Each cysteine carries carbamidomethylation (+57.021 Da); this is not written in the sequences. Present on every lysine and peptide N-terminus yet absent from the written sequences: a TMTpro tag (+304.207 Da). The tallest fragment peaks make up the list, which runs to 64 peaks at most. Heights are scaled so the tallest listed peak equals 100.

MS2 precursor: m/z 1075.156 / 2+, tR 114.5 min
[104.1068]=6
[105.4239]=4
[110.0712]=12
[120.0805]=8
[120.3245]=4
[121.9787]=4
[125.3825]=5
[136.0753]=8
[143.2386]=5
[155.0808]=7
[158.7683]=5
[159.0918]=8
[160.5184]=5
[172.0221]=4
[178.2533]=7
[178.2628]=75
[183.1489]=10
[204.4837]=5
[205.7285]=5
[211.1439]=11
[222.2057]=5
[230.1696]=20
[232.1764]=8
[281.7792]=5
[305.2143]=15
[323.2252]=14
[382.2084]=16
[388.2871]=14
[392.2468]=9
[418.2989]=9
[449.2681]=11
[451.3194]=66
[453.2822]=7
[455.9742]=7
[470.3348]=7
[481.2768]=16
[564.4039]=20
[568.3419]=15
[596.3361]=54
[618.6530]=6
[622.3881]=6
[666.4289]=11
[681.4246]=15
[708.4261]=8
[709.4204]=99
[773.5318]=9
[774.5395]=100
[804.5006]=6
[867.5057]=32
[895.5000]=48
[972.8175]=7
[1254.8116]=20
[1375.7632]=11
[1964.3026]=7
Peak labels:
- y4, 774.5395
- b4, 709.4204
- y1, 451.3194
- b3, 596.3361
- b5, 895.5000
- a5, 867.5057
- y9, 1254.8116
- y2, 564.4039
- int PGLNV, 481.2768
- int PGLN, 382.2084
- a4, 681.4246
- intact tag, 305.2143
- a3, 568.3419
- int PL, 211.1439
- b10, 1375.7632
- b2, 449.2681
- int PL-CO, 183.1489
- b1, 392.2468
- F immonium, 120.0805
- W immonium, 159.0918
- int PG, 155.0808
Leading candidate: SGFLWPGLNVPLIK
Conf.: firm, 99%
Runners-up: none found
Modifications: only the fixed ones; Theoretical neutral mass: 2148.2956 Da; Matched intensity: 65%; Protein: Small ribosomal subunit protein uS5m (Mrps5, Q99N87); Taxon: Mus musculus; Neutral mass: 2148.297 Da

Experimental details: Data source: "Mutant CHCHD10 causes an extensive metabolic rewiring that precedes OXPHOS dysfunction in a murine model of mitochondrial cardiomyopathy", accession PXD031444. organism=Mus musculus. Digestion: trypsin. Recorded with HCD fragmentation (instrument: Orbitrap Fusion Lumos).